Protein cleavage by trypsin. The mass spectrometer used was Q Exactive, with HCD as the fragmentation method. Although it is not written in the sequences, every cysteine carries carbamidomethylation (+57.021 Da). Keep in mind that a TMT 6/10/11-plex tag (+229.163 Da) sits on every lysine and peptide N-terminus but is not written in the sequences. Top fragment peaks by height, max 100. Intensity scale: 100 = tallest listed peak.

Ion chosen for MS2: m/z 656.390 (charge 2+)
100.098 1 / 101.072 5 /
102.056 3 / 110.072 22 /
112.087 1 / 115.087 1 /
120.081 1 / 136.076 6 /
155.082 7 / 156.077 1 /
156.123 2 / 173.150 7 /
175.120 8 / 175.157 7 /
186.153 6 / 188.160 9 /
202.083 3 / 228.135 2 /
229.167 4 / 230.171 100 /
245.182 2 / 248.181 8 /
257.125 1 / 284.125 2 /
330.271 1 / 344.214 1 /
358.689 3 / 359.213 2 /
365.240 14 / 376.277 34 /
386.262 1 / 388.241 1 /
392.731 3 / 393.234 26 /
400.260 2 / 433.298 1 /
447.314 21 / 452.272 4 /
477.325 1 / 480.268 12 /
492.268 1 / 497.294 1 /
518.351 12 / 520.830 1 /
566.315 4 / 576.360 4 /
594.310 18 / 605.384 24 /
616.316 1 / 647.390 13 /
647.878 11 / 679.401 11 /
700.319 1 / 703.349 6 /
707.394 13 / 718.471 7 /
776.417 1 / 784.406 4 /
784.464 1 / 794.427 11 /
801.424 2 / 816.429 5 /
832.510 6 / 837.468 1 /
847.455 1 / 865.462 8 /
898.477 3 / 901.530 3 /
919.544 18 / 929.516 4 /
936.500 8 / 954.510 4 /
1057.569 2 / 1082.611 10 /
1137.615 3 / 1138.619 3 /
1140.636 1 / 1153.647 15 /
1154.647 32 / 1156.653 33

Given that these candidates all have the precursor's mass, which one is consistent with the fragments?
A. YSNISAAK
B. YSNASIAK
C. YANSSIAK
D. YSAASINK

A, namely YSNISAAK.

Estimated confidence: confident, 99%
Assignments: [(376.277, "y1"), (447.314, "y2"), (518.351, "y3"), (605.384, "y4"), (718.471, "y5"), (832.510, "y6"), (919.544, "y7"), (393.234, "b1"), (480.268, "b2"), (594.310, "b3"), (707.394, "b4"), (794.427, "b5"), (865.462, "b6"), (936.500, "b7"), (901.530, "y7-H2O"), (776.417, "b5-H2O"), (847.455, "b6-H2O"), (365.240, "a1"), (452.272, "a2"), (566.315, "a3"), (679.401, "a4"), (837.468, "a6"), (647.390, "precursor-H2O++"), (647.878, "precursor-NH3++"), (202.083, "int SN"), (228.135, "int NI"), (136.076, "imm. Y"), (230.171, "whole tag")]